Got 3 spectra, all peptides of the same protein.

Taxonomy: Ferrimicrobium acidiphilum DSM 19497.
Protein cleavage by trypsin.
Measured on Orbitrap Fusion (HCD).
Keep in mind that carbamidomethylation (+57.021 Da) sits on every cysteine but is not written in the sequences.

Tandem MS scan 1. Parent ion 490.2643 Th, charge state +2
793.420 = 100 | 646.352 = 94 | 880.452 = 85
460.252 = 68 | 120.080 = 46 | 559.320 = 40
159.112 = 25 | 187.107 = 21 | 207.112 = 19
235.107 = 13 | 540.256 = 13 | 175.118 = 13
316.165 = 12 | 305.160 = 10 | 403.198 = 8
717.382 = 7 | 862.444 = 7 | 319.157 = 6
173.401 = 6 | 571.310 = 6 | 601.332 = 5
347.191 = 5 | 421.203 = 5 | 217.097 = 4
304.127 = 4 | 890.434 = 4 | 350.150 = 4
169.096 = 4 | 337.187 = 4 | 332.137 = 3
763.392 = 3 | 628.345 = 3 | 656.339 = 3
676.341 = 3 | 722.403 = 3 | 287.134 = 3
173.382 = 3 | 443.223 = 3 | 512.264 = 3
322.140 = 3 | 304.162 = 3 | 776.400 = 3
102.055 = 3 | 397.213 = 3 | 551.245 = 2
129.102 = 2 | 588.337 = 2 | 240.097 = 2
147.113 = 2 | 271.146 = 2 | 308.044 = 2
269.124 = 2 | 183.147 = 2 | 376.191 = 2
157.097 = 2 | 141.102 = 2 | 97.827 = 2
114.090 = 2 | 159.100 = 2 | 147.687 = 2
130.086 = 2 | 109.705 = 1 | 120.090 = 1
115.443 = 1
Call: VSFSVGVER (confidence 99%)
Peak annotations: 175.12 -> y1 +R, 304.16 -> y2 +E, 460.25 -> y4 +GV, 559.32 -> y5 +V, 646.35 -> y6 +S, 793.42 -> y7 +F, 397.21 -> y7^2, 880.45 -> y8 +S, 187.11 -> b2 +VS, 421.20 -> b4 +FS, 287.13 -> y2-NH3, 443.22 -> y4-NH3, 628.35 -> y6-H2O, 776.40 -> y7-NH3, 862.44 -> y8-H2O, 169.10 -> b2-H2O, 316.17 -> b3-H2O, 403.20 -> b4-H2O, 159.11 -> a2, 129.10 -> int VG-CO, 157.10 -> int VG, 207.11 -> int SF-CO, 217.10 -> int SF-H2O, 235.11 -> int SF, 304.13 -> int SFS-H2O, 322.14 -> int SFS, 102.06 -> Imm-E, 120.08 -> Imm-F

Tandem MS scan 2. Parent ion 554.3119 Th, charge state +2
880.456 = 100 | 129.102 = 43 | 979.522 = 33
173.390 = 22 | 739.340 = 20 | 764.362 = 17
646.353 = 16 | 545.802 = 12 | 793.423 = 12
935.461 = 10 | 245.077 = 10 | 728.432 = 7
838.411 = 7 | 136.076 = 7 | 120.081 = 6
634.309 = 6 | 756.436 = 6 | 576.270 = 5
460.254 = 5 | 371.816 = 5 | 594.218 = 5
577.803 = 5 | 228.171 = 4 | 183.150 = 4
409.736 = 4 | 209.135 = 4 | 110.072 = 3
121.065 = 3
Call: KVSFSVGVER (confidence 99%)
Peak annotations: 460.25 -> y4, 646.35 -> y6 +SV, 793.42 -> y7 +F, 880.46 -> y8 +S, 979.52 -> y9 +V, 228.17 -> b2 +KV, 545.80 -> p-NH3^2, 120.08 -> Imm-F

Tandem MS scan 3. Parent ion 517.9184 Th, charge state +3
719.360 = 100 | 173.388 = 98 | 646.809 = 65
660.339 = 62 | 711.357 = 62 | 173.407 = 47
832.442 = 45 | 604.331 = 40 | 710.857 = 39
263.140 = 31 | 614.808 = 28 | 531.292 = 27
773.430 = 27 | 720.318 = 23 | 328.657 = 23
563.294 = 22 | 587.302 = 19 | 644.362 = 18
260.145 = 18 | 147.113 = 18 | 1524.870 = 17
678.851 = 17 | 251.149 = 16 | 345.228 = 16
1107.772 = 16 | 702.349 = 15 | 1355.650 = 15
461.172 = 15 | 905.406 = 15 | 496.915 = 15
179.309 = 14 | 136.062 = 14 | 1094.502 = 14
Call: MKPTDM[Oxidation]LDQESLK (confidence 99%)
Peak annotations: 147.11 -> y1 +K, 604.33 -> y5, 719.36 -> y6 +D, 832.44 -> y7 +L, 1094.50 -> y9 +DM[Oxidation], 646.81 -> y11^2 +PT, 710.86 -> y12^2 +K, 260.15 -> b2 +MK, 720.32 -> b6, 587.30 -> y5-NH3, 614.81 -> y11-CH4SO^2, 702.35 -> y12-NH3^2, 461.17 -> int PTDM[Oxidation], 711.36 -> y12^2+i

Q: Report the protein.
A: Large ribosomal subunit protein bL19 (rplS, A0A0D8FVM7).

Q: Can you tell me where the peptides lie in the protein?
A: MKPTDMLDQESLK (1-13), KVSFSVGVER (62-71), VSFSVGVER (63-71).

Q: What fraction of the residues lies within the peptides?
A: 23 of 113 residues, which is 20%.